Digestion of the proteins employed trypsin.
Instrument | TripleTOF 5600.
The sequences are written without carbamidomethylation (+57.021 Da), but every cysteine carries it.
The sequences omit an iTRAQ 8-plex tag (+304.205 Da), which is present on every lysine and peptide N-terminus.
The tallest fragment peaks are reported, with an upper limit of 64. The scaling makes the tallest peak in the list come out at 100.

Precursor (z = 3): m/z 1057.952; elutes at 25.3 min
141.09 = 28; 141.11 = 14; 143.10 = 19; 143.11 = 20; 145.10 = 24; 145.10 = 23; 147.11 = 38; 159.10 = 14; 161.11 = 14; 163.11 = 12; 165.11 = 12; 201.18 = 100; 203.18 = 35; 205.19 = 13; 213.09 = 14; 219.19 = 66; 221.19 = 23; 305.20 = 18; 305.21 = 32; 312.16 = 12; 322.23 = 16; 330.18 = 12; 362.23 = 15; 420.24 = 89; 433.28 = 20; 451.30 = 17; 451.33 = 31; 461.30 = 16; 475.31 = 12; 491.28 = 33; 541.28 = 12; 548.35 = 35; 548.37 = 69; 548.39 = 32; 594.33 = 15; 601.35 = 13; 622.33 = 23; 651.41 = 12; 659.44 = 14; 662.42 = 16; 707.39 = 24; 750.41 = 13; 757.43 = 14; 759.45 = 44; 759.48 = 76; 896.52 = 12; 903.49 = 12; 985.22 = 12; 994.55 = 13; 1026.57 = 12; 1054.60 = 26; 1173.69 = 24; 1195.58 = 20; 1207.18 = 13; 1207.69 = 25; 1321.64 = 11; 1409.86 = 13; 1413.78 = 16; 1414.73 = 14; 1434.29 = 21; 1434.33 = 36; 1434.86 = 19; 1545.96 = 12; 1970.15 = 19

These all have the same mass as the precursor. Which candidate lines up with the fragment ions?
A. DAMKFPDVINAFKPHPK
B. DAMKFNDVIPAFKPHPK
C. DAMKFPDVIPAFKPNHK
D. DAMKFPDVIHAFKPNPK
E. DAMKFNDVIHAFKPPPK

DAMKFPDVIHAFKPNPK, option D.

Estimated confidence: very strong
Labelled peaks:
internal PDV 312.16
b1 420.24
y1 451.33
b2 491.28
y2 548.37
a3 594.33
b5(2+) 601.35
b3 622.33
y3 662.42
b7(2+) 707.39
y4 759.48
b4 1054.60
b13(2+) 1207.18
y7 1409.86
b7 1413.78